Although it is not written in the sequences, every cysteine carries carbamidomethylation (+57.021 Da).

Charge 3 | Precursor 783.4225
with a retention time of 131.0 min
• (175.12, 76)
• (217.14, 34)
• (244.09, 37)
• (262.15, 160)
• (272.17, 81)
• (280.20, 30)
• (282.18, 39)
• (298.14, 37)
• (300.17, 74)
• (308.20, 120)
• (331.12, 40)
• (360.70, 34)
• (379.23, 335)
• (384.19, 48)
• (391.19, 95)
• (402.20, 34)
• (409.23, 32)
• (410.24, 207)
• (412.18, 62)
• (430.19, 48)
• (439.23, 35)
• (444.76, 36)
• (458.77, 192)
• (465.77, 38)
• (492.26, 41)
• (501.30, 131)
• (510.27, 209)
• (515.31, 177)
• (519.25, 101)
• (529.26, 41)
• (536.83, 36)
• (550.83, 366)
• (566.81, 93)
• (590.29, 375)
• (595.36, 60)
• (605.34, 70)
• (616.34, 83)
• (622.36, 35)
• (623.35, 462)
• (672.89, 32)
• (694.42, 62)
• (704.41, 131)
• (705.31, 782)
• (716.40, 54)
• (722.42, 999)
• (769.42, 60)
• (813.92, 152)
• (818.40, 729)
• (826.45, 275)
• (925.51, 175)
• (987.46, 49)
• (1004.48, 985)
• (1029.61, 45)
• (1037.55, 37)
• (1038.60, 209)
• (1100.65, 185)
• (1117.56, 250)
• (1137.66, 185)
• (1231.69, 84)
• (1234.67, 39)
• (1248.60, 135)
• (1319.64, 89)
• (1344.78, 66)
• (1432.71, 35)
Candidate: VTHTALVPPLAMLWLDAQESR
ID confidence: 0.99
Elemental formula: C106H170N28O30S; Precursor error: +4.2 ppm; Taxon: Pseudomonas aeruginosa; Measured neutral mass: 2347.246 Da
Marked peaks:
• (175.12, 76) (y1)
• (217.14, 34) (unknown)
• (244.09, 37) (unknown)
• (262.15, 160) (y2)
• (272.17, 81) (int(LW-CO))
• (280.20, 30) (unknown)
• (282.18, 39) (int(PLA))
• (298.14, 37) (unknown)
• (300.17, 74) (int(LW))
• (308.20, 120) (int(PPL))
• (331.12, 40) (unknown)
• (360.70, 34) (unknown)
• (379.23, 335) (int(PPLA))
• (384.19, 48) (unknown)
• (391.19, 95) (y3)
• (402.20, 34) (unknown)
• (409.23, 32) (unknown)
• (410.24, 207) (b8++)
• (412.18, 62) (unknown)
• (430.19, 48) (unknown)
• (439.23, 35) (b4)
• (444.76, 36) (unknown)
• (458.77, 192) (b9++)
• (465.77, 38) (unknown)
• (492.26, 41) (b5-H2O)
• (501.30, 131) (unknown)
• (510.27, 209) (b5)
• (515.31, 177) (b10++)
• (519.25, 101) (y4)
• (529.26, 41) (unknown)
• (536.83, 36) (unknown)
• (550.83, 366) (b11++)
• (566.81, 93) (unknown)
• (590.29, 375) (y5)
• (595.36, 60) (a6)
• (605.34, 70) (b6-H2O)
• (616.34, 83) (b12++)
• (622.36, 35) (unknown)
• (623.35, 462) (b6)
• (672.89, 32) (b13++)
• (694.42, 62) (a7)
• (704.41, 131) (b7-H2O)
• (705.31, 782) (y6)
• (716.40, 54) (unknown)
• (722.42, 999) (b7)
• (769.42, 60) (unknown)
• (813.92, 152) (y14++)
• (818.40, 729) (y7)
• (826.45, 275) (unknown)
• (925.51, 175) (unknown)
• (987.46, 49) (y8-NH3)
• (1004.48, 985) (y8)
• (1029.61, 45) (b10)
• (1037.55, 37) (unknown)
• (1038.60, 209) (unknown)
• (1100.65, 185) (b11)
• (1117.56, 250) (y9)
• (1137.66, 185) (unknown)
• (1231.69, 84) (b12)
• (1234.67, 39) (unknown)
• (1248.60, 135) (y10)
• (1319.64, 89) (y11)
• (1344.78, 66) (b13)
• (1432.71, 35) (unknown)

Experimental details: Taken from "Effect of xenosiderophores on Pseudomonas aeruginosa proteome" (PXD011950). This one is from Pseudomonas aeruginosa PAO1. The study asks how Pseudomonas aeruginosa changes its proteome when it senses siderophores made by other microbes (xenosiderophores). PAO1 was grown under iron starvation with or without different xenosiderophores, and cell lysates were analysed by shotgun proteomics in biological triplicates. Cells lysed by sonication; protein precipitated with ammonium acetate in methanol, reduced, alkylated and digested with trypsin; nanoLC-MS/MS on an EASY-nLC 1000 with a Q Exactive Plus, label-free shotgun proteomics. Experimental condition: strain: PAO1; material: cell lysate; medium: iron-starvation medium. The enzyme used for digestion was trypsin.